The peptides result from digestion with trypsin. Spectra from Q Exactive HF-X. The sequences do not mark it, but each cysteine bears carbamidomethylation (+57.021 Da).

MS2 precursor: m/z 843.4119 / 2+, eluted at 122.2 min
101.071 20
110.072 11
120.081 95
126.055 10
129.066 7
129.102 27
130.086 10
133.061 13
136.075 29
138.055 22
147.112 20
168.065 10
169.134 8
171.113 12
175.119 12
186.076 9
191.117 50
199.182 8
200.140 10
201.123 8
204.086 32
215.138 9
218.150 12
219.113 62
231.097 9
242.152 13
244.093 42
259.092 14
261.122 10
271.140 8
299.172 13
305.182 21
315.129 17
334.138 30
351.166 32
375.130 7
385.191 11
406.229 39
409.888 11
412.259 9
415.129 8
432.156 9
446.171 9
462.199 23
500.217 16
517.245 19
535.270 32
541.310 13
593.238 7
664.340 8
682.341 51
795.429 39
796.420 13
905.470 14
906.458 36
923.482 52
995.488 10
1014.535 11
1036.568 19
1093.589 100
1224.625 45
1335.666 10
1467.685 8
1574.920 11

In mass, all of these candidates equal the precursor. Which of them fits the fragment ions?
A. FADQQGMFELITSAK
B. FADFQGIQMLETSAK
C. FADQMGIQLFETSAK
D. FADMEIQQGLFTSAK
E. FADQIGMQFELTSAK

FADQMGIQLFETSAK, option C.

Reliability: 0.99
Identified fragments: [(147.112, "y1+ +K"), (218.150, "y2+ +A"), (305.182, "y3+ +S"), (406.229, "y4+ +T"), (535.270, "y5+ +E"), (682.341, "y6+ +F"), (795.429, "y7+ +L"), (923.482, "y8+ +Q"), (1036.568, "y9+ +I"), (1093.589, "y10+ +G"), (1224.625, "y11+ +M"), (219.113, "b2+ +FA"), (334.138, "b3+ +D"), (462.199, "b4+ +Q"), (593.238, "b5+ +M"), (129.102, "y1-H2O+"), (130.086, "y1-NH3+"), (200.140, "y2-H2O+"), (201.123, "y2-NH3+"), (905.470, "y8-H2O+"), (906.458, "y8-NH3+"), (1335.666, "y12-NH3+"), (191.117, "a2+"), (171.113, "GI internal"), (231.097, "ET internal"), (242.152, "IQ internal"), (244.093, "DQ internal"), (299.172, "GIQ internal"), (315.129, "ADQ internal"), (375.130, "DQM internal"), (432.156, "DQMG internal"), (446.171, "ADQM internal"), (101.071, "imm Q"), (120.081, "imm F")]